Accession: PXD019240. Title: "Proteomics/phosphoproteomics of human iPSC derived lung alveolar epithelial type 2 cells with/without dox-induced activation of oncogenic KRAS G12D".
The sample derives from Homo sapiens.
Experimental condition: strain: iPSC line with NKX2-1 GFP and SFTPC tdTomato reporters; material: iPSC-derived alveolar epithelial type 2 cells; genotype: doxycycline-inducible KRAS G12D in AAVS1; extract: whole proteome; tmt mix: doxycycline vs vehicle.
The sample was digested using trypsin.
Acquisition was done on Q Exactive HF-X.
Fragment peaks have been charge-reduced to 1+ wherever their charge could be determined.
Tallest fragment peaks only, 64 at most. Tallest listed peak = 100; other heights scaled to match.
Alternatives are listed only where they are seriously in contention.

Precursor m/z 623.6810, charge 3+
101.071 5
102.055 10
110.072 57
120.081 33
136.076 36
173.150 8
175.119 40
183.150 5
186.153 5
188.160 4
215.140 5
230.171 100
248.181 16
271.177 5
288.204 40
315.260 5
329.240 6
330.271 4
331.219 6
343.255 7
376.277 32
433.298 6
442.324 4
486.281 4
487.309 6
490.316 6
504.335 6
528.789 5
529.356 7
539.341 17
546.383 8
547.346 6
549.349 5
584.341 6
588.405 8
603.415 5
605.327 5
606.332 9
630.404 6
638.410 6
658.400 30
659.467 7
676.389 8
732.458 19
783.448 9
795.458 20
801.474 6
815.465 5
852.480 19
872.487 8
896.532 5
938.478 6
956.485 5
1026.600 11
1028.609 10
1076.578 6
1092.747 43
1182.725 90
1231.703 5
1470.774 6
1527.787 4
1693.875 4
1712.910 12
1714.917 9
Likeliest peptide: (tmt)-LGFEQAFDEAK(tmt)R
Probability correct: 90%
Molecular formula: C79[13C]8H135N19[15N]2O24; Theoretical neutral mass: 1868.0198 Da; Matched intensity: 26%; Backbone bonds with an ion: 6 of 11; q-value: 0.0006; Protein's organism: Homo sapiens; Precursor neutral mass: 1868.021 Da
Peak annotations: y(1) at 175.119; y(3) at 603.415; y(4) at 732.458; b(1) at 343.255; b(3) at 547.346; b(4) at 676.389; a(1) at 315.260; imm Q at 101.071; imm E at 102.055; imm F at 120.081; whole tag at 230.171